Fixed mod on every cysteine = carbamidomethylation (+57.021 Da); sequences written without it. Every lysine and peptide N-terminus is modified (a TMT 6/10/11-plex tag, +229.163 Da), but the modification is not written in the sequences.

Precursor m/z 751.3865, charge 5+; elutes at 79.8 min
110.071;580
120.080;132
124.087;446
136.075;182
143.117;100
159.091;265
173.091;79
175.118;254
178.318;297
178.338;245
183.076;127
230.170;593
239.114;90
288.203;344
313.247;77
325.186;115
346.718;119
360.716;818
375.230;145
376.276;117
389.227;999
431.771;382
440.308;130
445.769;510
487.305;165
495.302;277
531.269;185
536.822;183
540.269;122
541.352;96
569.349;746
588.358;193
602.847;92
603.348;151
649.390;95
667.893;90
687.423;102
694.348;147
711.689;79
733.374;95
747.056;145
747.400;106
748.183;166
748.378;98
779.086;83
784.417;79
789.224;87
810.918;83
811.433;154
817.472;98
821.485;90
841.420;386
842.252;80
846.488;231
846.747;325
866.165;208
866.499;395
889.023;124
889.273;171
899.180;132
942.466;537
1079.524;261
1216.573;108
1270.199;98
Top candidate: PIEHGIITNWDDMEKIWHHTFYNELR (prob. 0.99)
Molecular formula: C167[13C]8H256N42[15N]2O46S; Precursor error: -0.4 ppm; Share of listed intensity explained: 40%
Fragment annotation: 175.12 (y1); 288.20 (y2); 694.35 (y5); 841.42 (y6); 942.47 (y7); 1079.52 (y8); 540.27 (y8++); 1216.57 (y9); 440.31 (b2); 569.35 (b3); 495.30 (b7++); 602.85 (b9++); 810.92 (b12++); 784.42 (b16+++); 536.82 (b8-H2O++); 541.35 (a3); 733.37 (DMEK internal); 110.07 (imm. H); 120.08 (imm. F); 136.08 (imm. Y); 159.09 (imm. W); 230.17 (intact tag)

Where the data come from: Derived from Homo sapiens. Experimental condition: material: cultured cells. Digestion was done with trypsin. MS instrument: Orbitrap Fusion Lumos | fragmentation: HCD.